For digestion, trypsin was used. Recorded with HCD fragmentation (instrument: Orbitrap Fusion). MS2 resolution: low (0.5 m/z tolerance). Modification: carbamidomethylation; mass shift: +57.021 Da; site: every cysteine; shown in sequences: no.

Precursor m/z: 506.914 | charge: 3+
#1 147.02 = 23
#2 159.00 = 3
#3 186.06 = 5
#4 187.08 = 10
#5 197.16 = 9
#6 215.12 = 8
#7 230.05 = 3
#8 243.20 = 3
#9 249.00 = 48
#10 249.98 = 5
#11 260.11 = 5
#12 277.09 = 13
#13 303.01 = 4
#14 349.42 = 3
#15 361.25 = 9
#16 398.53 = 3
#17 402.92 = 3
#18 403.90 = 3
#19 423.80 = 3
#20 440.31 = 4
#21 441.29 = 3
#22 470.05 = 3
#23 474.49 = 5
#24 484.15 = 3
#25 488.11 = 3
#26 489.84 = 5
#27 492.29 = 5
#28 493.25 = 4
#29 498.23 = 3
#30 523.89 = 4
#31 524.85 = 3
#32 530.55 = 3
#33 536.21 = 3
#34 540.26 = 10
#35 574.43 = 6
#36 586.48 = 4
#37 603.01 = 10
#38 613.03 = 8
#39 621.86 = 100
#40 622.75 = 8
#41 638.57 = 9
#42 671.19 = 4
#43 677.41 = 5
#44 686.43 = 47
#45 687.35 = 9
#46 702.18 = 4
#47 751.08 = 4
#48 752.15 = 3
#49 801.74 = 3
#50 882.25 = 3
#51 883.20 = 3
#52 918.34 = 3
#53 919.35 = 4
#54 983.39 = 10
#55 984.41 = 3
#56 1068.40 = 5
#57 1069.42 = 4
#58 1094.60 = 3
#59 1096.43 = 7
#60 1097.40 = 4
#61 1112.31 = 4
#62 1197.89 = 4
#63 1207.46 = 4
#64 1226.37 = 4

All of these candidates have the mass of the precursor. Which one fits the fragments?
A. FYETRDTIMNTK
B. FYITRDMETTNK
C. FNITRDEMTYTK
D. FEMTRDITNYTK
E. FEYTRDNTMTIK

Candidate E, FEYTRDNTMTIK. Ion matches (b and y): 7 for A, 6 for B, 2 for C, 6 for D and 11 for E.

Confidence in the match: very high
Annotation:
147.02  y1
249.00  a2
277.09  b2
361.25  y3
489.84  y8^2
492.29  y4
540.26  y9^2
613.03  y10-18^2
621.86  y10^2
686.43  y11^2